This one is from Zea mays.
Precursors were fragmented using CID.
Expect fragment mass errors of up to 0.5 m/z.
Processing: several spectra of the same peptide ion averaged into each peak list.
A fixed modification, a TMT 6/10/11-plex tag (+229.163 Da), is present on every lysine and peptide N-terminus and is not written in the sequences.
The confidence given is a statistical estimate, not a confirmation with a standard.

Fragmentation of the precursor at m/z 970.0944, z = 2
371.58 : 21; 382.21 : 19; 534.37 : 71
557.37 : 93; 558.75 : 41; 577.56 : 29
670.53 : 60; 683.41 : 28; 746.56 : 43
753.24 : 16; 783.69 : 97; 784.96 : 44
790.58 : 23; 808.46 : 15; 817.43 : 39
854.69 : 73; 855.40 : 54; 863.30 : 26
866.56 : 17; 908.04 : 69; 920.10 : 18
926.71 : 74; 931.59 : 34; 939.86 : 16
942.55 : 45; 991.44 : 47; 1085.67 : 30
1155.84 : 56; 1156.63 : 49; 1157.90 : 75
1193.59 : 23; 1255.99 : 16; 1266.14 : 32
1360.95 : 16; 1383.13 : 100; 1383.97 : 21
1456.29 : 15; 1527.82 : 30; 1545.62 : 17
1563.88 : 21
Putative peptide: VLDLIAHMALVSAK (firm)
Calculated mass: 1938.1742 Da; Backbone bonds with an ion: 9 of 13; Residues the ladder does not order: V1-D3, L10-V11, S12-A13
Fragment matches: 534.37 y3+; 557.37 b3+; 670.53 b4+; 746.56 y5+; 783.69 b5+; 817.43 y6+; 854.69 b6+; 991.44 b7+; 1085.67 y8+; 1193.59 b9+; 1383.13 y11+; 1383.97 y11+ isotope; 1563.88 b13+